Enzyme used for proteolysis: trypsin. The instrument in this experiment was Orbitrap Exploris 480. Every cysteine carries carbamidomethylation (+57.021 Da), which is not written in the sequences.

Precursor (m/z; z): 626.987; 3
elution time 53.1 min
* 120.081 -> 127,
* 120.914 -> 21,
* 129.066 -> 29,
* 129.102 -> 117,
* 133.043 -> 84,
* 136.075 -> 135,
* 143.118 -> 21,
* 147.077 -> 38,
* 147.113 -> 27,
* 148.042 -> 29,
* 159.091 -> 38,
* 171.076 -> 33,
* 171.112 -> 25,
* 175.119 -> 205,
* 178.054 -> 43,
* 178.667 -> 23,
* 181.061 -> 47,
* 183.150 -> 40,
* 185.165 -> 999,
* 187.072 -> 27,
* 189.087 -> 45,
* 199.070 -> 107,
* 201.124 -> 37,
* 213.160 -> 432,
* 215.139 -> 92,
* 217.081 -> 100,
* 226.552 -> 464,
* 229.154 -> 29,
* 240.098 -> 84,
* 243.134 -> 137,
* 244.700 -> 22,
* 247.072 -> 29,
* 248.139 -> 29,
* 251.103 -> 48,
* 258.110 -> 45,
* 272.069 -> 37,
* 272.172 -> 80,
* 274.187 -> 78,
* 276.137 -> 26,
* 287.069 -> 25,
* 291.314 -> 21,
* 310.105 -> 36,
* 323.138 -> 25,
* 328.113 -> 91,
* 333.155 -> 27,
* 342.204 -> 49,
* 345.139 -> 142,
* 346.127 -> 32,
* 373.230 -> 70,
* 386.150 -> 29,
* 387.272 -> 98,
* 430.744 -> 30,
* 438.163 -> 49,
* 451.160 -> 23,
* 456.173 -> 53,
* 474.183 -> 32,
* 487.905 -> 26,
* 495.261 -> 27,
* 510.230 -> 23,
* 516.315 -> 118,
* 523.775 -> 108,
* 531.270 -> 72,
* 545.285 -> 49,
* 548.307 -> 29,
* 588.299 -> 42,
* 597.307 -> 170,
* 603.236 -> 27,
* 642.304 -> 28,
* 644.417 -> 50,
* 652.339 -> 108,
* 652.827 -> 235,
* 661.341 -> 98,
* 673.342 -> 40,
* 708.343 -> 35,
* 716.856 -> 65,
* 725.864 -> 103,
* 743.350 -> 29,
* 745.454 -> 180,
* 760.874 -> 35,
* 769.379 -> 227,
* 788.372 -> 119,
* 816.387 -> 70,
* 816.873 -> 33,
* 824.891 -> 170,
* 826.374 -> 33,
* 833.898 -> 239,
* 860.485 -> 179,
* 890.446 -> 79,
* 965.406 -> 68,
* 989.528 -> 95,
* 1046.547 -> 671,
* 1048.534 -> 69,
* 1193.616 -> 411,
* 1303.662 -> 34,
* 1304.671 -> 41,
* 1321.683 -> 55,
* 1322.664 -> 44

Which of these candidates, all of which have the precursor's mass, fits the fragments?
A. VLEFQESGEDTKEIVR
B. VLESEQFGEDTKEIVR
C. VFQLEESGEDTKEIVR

B
Matched b and y ions per candidate: 18 for A, 23 for B and 14 for C.

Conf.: confident
Peak assignments:
* 120.081 = immonium F
* 175.119 = y1
* 185.165 = a2
* 187.072 = int GE
* 189.087 = int ES-CO
* 199.070 = int ES-H2O
* 213.160 = b2
* 215.139 = int LE-CO
* 217.081 = int ES
* 240.098 = int EQ-H2O
* 243.134 = int LE
* 248.139 = int QF-CO
* 258.110 = int EQ
* 274.187 = y2
* 276.137 = int QF
* 328.113 = int ESE-H2O
* 333.155 = int QFG
* 342.204 = b3
* 345.139 = int SEQ
* 346.127 = int ESE
* 373.230 = y6²⁺
* 387.272 = y3
* 430.744 = y7²⁺
* 474.183 = int ESEQ
* 495.261 = y8²⁺
* 516.315 = y4
* 523.775 = y9²⁺
* 588.299 = y10-H2O²⁺
* 597.307 = y10²⁺
* 644.417 = y5
* 652.339 = y11-H2O²⁺
* 652.827 = y11-NH3²⁺
* 661.341 = y11²⁺
* 716.856 = y12-H2O²⁺
* 725.864 = y12²⁺
* 745.454 = y6
* 760.874 = y13-NH3²⁺
* 769.379 = y13²⁺
* 816.387 = b7-NH3
* 824.891 = y14-H2O²⁺
* 833.898 = y14²⁺
* 860.485 = y7
* 890.446 = y15²⁺
* 989.528 = y8
* 1046.547 = y9
* 1193.616 = y10
* 1303.662 = y11-H2O
* 1304.671 = y11-H2O isotope
* 1321.683 = y11